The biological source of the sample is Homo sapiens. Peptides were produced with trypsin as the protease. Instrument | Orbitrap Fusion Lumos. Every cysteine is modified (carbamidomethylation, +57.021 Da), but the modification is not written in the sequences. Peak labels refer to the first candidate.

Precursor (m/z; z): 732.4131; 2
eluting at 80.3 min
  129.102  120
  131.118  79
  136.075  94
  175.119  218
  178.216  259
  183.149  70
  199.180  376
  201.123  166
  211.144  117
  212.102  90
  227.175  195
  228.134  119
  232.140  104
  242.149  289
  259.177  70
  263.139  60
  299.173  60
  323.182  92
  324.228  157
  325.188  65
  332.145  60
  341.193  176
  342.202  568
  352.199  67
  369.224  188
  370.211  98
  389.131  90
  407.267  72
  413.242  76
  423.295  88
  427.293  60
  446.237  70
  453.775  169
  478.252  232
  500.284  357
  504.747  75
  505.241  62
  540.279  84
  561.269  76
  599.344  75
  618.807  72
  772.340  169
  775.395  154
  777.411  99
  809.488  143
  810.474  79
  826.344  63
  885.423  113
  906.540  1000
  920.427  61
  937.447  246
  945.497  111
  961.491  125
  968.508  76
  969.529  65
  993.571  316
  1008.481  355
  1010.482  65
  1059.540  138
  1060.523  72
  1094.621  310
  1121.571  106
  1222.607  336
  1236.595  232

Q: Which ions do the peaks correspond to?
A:
m/z 175.119: y1+
m/z 500.284: y4+
m/z 809.488: y7+
m/z 906.540: y8+
m/z 453.775: y8++
m/z 993.571: y9+
m/z 1094.621: y10+
m/z 242.149: b3+
m/z 370.211: b4+
m/z 352.199: b4-H2O+
m/z 540.279: b6-H2O+
m/z 299.173: internal GLQ
m/z 407.267: internal PPIV
m/z 423.295: internal IVPL

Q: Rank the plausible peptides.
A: AGLQTSPPIVPLDR (high, 99%)